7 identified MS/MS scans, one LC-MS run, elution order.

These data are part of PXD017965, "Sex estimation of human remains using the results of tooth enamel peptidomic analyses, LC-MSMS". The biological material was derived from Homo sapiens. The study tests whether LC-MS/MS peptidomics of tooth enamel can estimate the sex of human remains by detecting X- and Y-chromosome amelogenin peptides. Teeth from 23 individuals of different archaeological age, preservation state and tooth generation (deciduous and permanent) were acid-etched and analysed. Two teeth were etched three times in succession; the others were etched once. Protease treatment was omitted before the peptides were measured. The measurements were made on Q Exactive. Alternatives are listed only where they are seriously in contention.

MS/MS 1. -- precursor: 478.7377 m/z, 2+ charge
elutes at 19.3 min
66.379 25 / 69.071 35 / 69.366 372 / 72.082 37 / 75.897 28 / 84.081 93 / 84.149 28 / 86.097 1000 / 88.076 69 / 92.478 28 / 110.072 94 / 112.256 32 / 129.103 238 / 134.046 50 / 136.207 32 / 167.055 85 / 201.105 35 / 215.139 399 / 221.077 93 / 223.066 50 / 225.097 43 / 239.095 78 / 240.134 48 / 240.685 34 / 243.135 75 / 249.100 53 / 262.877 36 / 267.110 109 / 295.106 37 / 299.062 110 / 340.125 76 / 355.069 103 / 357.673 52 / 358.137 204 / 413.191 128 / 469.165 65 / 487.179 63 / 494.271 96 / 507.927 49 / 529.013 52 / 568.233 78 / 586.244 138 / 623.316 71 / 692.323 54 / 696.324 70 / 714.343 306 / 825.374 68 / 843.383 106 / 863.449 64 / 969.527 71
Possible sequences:
* IEKVEHSD | 0.99
Molecular formula: C40H65N11O16 | Share of listed intensity explained: 65%
Assigned peaks: 72.082 immonium V; 84.081 immonium K-NH3; 86.097 immonium L/I; 110.072 immonium H; 134.046 y1; 215.139 a2; 221.077 y2; 225.097 HS internal; 243.135 b2; 249.100 EH-H2O internal; 267.110 EH internal; 340.125 y3-H2O; 357.673 y6^2; 358.137 y3; 413.191 y7-H2O^2; 469.165 y4-H2O; 487.179 y4; 494.271 KVEH internal; 568.233 y5-H2O; 586.244 y5; 696.324 y6-H2O; 714.343 y6; 825.374 y7-H2O; 843.383 y7

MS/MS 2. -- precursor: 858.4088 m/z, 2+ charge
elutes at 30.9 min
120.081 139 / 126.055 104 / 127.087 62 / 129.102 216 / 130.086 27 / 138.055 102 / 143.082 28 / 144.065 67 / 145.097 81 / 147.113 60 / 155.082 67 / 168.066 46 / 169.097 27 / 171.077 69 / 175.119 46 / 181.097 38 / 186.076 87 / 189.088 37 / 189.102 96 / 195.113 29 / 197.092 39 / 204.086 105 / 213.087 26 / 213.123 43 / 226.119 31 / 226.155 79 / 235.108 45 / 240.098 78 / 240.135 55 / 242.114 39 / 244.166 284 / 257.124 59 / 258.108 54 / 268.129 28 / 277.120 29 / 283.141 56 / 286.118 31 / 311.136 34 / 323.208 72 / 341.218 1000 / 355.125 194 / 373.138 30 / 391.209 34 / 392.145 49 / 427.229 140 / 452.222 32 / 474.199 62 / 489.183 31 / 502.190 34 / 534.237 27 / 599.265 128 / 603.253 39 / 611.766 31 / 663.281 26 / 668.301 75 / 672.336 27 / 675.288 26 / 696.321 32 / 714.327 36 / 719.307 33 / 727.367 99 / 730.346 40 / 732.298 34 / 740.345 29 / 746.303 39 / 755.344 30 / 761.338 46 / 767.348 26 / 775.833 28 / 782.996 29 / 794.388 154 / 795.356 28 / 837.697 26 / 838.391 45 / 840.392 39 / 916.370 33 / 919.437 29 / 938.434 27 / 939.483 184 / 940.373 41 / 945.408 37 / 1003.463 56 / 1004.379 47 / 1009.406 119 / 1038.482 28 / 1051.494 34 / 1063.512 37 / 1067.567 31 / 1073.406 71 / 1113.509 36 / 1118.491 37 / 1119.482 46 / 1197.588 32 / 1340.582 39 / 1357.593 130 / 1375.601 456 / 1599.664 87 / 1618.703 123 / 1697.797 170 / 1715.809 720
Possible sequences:
* EQDFEKPKEEDPPK | 0.99
Molecular formula: C75H114N18O28 | Share of listed intensity explained: 51%
Assigned peaks: 120.081 immonium F; 129.102 y1-H2O; 130.086 y1-NH3; 147.113 y1; 226.155 y2-H2O; 240.098 b2-H2O; 244.166 y2; 258.108 b2; 323.208 y3-H2O; 341.218 y3; 355.125 b3-H2O; 373.138 b3; 392.145 DFE internal; 502.190 b4-H2O; 599.265 PKEED internal; 672.336 y11^2; 696.321 y6-H2O; 714.327 y6; 939.483 y8; 1067.567 y9; 1113.509 b9-H2O; 1357.593 b11-H2O; 1375.601 b11; 1715.809 precursor

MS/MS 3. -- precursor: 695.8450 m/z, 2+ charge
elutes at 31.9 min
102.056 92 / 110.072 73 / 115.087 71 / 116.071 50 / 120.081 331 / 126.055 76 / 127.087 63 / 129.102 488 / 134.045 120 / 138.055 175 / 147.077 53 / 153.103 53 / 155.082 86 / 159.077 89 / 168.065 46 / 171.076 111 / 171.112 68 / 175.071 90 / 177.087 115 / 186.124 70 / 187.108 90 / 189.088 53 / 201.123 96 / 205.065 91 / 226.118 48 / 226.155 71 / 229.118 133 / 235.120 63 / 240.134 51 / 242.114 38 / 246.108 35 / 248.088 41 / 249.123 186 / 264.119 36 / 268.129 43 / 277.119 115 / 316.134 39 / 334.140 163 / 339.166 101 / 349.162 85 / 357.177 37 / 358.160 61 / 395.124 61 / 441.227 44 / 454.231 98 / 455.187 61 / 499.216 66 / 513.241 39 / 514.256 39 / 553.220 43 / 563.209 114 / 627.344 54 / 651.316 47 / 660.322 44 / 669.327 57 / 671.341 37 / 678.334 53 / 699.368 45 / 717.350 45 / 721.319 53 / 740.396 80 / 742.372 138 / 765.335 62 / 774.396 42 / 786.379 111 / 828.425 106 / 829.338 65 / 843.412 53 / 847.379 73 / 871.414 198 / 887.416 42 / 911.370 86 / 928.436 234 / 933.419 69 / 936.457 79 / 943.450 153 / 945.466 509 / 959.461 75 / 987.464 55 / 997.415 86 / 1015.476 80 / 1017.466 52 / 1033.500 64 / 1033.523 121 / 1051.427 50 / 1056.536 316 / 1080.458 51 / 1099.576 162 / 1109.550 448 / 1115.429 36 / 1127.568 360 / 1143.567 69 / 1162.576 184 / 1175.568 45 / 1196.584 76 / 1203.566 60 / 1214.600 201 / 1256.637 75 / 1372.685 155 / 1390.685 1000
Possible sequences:
* LDELRDEGKASSA | 0.99
Molecular formula: C56H95N17O24 | Share of listed intensity explained: 38%
Assigned peaks: 102.056 immonium E; 159.077 y2-H2O; 177.087 y2; 201.123 a2; 229.118 b2; 246.108 y3-H2O; 264.119 y3; 358.160 b3; 627.344 b5; 651.316 b12^2; 742.372 b6; 871.414 b7; 928.436 b8; 1033.523 y10; 1056.536 b9; 1099.576 a10; 1109.550 b10-H2O; 1127.568 b10; 1162.576 y11; 1196.584 b11-H2O; 1214.600 b11; 1390.685 precursor

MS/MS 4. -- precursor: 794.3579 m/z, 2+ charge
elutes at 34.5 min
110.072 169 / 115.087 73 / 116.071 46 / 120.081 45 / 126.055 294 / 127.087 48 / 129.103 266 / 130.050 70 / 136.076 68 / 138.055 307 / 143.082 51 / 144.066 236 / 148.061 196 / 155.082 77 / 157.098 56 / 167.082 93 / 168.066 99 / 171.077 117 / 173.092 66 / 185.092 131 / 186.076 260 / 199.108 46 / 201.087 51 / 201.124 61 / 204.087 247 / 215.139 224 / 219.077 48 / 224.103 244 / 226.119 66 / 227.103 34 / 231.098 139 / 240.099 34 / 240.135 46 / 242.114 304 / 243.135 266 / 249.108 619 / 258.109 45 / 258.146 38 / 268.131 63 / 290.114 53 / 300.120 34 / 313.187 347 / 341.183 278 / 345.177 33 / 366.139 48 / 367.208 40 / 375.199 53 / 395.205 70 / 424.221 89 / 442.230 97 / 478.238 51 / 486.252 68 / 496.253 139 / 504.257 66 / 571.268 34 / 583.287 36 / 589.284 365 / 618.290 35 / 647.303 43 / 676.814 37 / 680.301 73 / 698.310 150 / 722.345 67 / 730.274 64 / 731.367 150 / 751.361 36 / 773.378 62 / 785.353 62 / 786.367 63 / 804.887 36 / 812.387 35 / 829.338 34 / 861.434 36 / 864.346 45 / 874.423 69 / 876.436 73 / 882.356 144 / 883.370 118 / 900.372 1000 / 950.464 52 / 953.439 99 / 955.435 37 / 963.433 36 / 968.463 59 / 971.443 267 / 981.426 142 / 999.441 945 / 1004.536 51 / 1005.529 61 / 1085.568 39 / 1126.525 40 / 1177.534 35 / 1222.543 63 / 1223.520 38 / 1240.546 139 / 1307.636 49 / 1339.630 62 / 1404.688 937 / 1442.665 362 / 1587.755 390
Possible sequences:
* VASHTSDSDVPSGVTE | 0.99
Molecular formula: C64H102N18O29 | Share of listed intensity explained: 43%
Assigned peaks: 110.072 immonium H; 130.050 y1-H2O; 148.061 y1; 224.103 PSG-H2O internal; 231.098 y2-H2O; 240.135 b3-H2O; 242.114 PSG internal; 249.108 y2; 258.146 b3; 341.183 VPSG internal; 345.177 SGVT internal; 367.208 a4; 395.205 b4; 442.230 PSGVT internal; 478.238 b5-H2O; 496.253 b5; 571.268 y6-H2O; 583.287 b6; 589.284 y6; 680.301 b7-H2O; 698.310 b7; 882.356 b9-H2O; 900.372 b9; 971.443 a10; 981.426 b10-H2O; 999.441 b10; 1222.543 b13-H2O; 1240.546 b13

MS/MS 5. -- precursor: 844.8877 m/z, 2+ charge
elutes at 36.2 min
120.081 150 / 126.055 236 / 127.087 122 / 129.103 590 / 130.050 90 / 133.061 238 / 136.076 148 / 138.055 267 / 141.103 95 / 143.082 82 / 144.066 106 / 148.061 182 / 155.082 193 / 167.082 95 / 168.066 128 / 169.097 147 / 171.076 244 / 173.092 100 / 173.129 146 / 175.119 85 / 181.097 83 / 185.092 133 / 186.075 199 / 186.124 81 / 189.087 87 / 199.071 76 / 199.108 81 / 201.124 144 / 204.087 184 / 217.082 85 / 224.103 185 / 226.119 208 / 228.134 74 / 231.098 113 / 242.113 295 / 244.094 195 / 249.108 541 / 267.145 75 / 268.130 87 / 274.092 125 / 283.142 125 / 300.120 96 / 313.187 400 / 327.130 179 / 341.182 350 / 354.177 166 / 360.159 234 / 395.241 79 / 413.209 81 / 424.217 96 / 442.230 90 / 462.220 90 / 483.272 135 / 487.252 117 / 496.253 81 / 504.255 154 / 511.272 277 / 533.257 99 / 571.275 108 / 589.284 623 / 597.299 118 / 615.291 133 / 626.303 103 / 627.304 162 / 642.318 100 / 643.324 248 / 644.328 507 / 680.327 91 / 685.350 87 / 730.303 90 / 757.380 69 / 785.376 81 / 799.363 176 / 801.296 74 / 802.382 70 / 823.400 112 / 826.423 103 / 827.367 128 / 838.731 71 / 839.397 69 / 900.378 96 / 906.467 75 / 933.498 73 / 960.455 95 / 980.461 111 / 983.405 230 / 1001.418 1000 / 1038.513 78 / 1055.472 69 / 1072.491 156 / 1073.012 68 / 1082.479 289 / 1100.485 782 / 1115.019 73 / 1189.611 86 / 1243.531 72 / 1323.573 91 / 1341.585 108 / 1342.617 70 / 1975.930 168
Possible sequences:
* TVASHTSDSDVPSGVTE | 0.99
Molecular formula: C68H109N19O31 | Share of listed intensity explained: 36%
Assigned peaks: 130.050 y1-H2O; 148.061 y1; 173.129 a2; 201.124 b2; 224.103 PSG-H2O internal; 231.098 y2-H2O; 242.113 PSG internal; 249.108 y2; 341.182 b4-H2O; 442.230 PSGVT internal; 496.253 b5; 571.275 y6-H2O; 589.284 y6; 597.299 b6; 785.376 y8-H2O; 799.363 b8; 983.405 b10-H2O; 1001.418 b10; 1072.491 a11; 1082.479 b11-H2O; 1100.485 b11; 1323.573 b14-H2O; 1341.585 b14

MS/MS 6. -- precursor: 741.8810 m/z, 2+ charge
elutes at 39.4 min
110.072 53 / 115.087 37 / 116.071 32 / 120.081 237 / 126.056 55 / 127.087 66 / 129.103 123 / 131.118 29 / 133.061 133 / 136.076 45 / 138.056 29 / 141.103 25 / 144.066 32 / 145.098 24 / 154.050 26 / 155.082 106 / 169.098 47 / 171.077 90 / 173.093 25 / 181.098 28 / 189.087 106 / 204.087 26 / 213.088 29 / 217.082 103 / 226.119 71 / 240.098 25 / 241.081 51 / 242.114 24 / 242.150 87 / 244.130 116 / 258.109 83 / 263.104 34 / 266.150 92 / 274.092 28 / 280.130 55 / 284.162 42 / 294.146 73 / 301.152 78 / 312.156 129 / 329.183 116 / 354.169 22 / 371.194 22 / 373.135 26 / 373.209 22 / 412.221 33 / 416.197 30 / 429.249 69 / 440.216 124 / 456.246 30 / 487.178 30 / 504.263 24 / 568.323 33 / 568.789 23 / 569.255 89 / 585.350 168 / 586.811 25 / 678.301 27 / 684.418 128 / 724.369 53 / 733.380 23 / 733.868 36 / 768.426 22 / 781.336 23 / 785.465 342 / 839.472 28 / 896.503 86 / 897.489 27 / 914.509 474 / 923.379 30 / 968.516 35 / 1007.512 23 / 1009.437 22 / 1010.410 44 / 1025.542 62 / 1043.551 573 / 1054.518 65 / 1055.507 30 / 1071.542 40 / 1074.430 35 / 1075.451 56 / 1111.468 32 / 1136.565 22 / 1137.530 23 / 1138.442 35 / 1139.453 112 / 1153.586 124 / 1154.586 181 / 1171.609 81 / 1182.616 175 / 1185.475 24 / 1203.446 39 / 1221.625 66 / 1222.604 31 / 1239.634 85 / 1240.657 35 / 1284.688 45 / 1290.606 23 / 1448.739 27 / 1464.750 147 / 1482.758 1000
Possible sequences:
* [Gln->pyro-Glu]-QSLQEETVRKGPAG | 0.99
Molecular formula: C62H103N19O23 | Share of listed intensity explained: 64%
Assigned peaks: 127.087 GP-CO internal; 141.103 PA-CO internal; 155.082 GP internal; 169.098 PA internal; 171.077 a2; 226.119 y3-H2O; 240.098 QE-H2O internal; 242.150 LQ internal; 244.130 y3; 258.109 QE internal; 284.162 a3; 294.146 b3-H2O; 301.152 y4; 312.156 b3; 329.183 SLQ internal; 371.194 LQE internal; 412.221 y5-NH3; 429.249 y5; 440.216 b4; 568.323 y6-NH3; 569.255 b5; 585.350 y6; 684.418 y7; 781.336 b7-H2O; 785.465 y8; 896.503 y9-H2O; 897.489 y9-NH3; 914.509 y9; 1025.542 y10-H2O; 1043.551 y10; 1054.518 b9; 1154.586 y11-NH3; 1171.609 y11; 1182.616 b10; 1221.625 b11-H2O; 1222.604 b11-NH3; 1239.634 b11; 1284.688 y12; 1482.758 precursor

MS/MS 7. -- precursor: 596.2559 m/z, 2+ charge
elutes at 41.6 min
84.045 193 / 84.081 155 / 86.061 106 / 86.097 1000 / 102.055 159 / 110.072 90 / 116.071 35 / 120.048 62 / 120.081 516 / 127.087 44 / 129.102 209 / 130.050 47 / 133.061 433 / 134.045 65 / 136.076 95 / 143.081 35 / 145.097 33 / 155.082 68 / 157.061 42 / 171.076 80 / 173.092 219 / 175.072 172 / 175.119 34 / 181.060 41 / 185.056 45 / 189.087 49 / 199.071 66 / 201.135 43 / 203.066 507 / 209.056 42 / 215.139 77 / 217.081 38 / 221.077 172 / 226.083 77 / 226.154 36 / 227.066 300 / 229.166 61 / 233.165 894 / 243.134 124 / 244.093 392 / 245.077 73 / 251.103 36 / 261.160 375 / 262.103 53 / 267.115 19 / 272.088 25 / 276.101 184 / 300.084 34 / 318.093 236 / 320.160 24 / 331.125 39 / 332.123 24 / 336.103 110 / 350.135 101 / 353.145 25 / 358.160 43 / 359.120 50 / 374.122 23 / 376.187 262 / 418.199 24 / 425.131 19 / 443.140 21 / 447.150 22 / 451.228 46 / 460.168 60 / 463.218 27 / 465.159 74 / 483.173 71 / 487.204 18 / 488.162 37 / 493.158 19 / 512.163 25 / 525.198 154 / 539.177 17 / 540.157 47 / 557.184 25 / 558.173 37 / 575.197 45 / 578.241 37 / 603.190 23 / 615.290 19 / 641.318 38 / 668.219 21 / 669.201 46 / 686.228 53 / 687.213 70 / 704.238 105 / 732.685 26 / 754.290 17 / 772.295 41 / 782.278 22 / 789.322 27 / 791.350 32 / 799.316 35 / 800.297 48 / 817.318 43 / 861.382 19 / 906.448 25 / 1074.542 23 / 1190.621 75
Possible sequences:
* TDNEDEIIEN | 0.99
Molecular formula: C47H74N12O24 | Share of listed intensity explained: 32%
Assigned peaks: 84.045 immonium E-H2O; 86.097 immonium L/I; 102.055 immonium E; 133.061 y1; 189.087 a2; 199.071 b2-H2O; 217.081 b2; 244.093 y2-H2O; 245.077 y2-NH3; 262.103 y2; 331.125 b3; 358.160 y3-NH3; 359.120 DNE internal; 374.122 EDE internal; 443.140 b4-NH3; 460.168 b4; 487.204 EDEI internal; 488.162 NEDE internal; 557.184 b5-H2O; 558.173 b5-NH3; 575.197 b5; 686.228 b6-H2O; 687.213 b6-NH3; 704.238 b6; 789.322 a7; 799.316 b7-H2O; 800.297 b7-NH3; 817.318 b7; 861.382 y7